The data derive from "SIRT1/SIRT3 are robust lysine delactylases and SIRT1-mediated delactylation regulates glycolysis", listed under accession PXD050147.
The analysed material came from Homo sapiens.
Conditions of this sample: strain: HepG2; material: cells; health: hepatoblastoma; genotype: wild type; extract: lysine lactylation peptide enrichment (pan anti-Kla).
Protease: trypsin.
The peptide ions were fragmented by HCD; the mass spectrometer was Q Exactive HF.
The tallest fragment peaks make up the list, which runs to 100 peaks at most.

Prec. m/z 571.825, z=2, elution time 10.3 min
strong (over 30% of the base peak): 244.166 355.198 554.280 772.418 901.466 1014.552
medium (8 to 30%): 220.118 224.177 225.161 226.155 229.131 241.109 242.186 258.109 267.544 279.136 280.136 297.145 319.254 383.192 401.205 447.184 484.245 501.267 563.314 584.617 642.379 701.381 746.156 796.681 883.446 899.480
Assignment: KLEAK[+72.0211]QEPK
Certainty: very likely
Also possible: none
Chemical formula: C50H87N13O17; Calculated monoisotopic mass: 1141.6343 Da; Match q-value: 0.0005; Protein's organism: Homo sapiens; Neutral mass: 1141.635 Da; Stretches of unproven order: Q6-E7, P8-K9
Ions assigned:
  224.177 b2-18
  225.161 b2-17
  226.155 y2-18
  242.186 b2
  244.166 y2
  258.109 int. QE
  355.198 y3-18
  383.192 int. EAK[+72.0211]-18
  401.205 int. EAK[+72.0211]
  484.245 y4-17
  501.267 y4
  563.314 prec-17^2
  642.379 b5
  701.381 y5
  772.418 y6
  883.446 y7-18
  899.480 b7
  901.466 y7
  1014.552 y8